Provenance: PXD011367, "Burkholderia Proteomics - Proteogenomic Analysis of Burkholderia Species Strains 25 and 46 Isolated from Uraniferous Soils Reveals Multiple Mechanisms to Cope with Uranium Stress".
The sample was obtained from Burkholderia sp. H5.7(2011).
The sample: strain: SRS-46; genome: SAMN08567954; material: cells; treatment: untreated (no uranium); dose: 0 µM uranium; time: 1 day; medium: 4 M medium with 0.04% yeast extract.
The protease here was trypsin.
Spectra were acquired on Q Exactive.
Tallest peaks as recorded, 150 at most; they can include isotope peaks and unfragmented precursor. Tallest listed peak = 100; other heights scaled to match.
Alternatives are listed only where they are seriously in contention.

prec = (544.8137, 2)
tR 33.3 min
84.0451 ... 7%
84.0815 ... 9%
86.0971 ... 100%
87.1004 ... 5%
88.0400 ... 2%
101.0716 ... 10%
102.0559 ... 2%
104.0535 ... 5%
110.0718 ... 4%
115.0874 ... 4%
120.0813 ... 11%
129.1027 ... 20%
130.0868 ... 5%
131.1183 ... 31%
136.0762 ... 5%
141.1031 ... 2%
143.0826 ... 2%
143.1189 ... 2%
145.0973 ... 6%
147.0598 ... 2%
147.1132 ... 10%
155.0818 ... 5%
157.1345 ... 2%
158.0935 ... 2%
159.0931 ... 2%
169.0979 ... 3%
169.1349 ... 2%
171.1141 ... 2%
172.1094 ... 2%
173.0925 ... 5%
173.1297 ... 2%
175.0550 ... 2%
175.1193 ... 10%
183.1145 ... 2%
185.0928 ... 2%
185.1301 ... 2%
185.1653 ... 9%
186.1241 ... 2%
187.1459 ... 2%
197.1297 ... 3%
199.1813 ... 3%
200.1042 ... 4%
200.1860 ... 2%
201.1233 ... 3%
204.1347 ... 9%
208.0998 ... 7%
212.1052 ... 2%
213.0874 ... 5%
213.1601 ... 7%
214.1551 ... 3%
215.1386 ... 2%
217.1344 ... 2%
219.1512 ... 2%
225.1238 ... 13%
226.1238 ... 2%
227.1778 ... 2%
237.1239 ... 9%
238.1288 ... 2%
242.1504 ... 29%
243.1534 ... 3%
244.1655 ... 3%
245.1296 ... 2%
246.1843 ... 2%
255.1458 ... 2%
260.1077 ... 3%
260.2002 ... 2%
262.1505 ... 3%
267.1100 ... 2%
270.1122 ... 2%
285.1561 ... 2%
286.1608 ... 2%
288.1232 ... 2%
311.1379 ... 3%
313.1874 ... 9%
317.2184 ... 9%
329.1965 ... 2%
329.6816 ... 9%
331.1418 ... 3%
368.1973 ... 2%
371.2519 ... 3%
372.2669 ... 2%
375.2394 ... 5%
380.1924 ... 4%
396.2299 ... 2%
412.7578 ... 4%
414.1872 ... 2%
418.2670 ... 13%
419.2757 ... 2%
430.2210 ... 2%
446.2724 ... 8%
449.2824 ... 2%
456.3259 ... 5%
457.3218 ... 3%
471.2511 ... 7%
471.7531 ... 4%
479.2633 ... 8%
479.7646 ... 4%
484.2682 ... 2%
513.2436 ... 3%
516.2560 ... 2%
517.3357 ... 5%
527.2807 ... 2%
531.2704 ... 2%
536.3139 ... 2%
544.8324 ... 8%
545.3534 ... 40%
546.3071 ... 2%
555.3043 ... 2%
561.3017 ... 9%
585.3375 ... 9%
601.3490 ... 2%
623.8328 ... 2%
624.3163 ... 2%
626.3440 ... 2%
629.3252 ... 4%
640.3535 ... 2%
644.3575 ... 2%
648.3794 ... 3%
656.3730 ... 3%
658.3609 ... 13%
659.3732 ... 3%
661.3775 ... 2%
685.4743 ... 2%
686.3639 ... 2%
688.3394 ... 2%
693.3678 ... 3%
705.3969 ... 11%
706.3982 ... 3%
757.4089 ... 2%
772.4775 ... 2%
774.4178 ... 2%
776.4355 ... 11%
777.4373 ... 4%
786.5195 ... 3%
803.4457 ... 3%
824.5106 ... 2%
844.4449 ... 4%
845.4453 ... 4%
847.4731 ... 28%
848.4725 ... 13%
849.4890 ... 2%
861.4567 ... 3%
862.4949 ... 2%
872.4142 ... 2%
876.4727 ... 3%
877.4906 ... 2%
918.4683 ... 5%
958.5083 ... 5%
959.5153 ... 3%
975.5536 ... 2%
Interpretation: LQAAGMVTLGK, probability 99%
Modified residues: none
Chemical formula: C47H85N13O14S
Matched intensity: 48%
Bond coverage: 9 of 10
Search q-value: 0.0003
Fragment matches: immonium Q-NH3 at 84.05; immonium K-NH3 at 84.08; immonium L/I at 86.10; immonium L/I iso1 at 87.10; immonium Q at 101.07; immonium M at 104.05; internal-AA-CO at 115.09; y_1-H2O at 129.10; y_1-NH3 at 130.09; internal-AA at 143.08; internal-LG-CO at 143.12; y_1 at 147.11; internal-LG at 171.11; internal-QA-CO at 172.11; internal-VT-CO at 173.13; internal-VT-H2O at 183.11; y_2-H2O at 186.12; internal-TL-CO at 187.15; internal-TL-H2O at 197.13; internal-QA at 200.10; internal-VT at 201.12; y_2 at 204.13; a_2 at 214.16; internal-TL at 215.14; b_2-NH3 at 225.12; b_2 at 242.15; b_2 iso1 at 243.15; internal-AGM at 260.11; b_3 at 313.19; y_3 at 317.22; internal-AAGM at 331.14; y_4 at 418.27; y_10-H2O^2 at 479.26; y_10-H2O^2 iso1 at 479.76; y_5 at 517.34; y_6 at 648.38; y_7 at 705.40; y_7 iso1 at 706.40; y_8 at 776.44; y_8 iso1 at 777.44; y_9 at 847.47; y_9 iso1 at 848.47; y_10-NH3 at 958.51; y_10-NH3 iso1 at 959.52
Probably co-isolated: TADFAPALER (2+), giving b_2 at 173.09; y_1 at 175.12; y_5 at 585.34; y_6 at 656.37; y_7 at 803.45; y_8 at 918.47